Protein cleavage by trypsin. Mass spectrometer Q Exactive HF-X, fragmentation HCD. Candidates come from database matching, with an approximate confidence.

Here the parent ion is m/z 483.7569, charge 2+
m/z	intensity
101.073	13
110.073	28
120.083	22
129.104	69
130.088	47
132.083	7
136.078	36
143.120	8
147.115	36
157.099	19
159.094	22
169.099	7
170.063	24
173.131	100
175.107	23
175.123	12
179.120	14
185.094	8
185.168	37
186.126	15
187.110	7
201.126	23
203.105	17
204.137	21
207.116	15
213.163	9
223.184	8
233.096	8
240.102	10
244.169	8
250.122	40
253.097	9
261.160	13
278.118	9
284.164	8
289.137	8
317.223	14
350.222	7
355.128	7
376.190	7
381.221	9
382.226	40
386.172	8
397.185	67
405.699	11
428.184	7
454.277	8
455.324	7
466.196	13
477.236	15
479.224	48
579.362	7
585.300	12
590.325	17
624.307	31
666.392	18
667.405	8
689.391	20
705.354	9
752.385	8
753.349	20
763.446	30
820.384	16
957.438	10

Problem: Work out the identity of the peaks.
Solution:
| m/z | ion |
|---|---|
| 129.104 | y1-H2O+ |
| 130.088 | y1-NH3+ |
| 136.078 | imm Y |
| 147.115 | y1+ |
| 250.122 | a2+ |
| 261.160 | y2+ |
| 278.118 | b2+ |
| 376.190 | y3+ |
| 590.325 | y5+ |
| 689.391 | y6+ |

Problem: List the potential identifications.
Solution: NYVTLDNK
Confidence: high, 99%
Runners-up: n/a

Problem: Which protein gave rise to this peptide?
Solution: DNA topoisomerase 1 (topA, A0A1D2KVS2, Brochothrix thermosphacta), residues 491 to 498.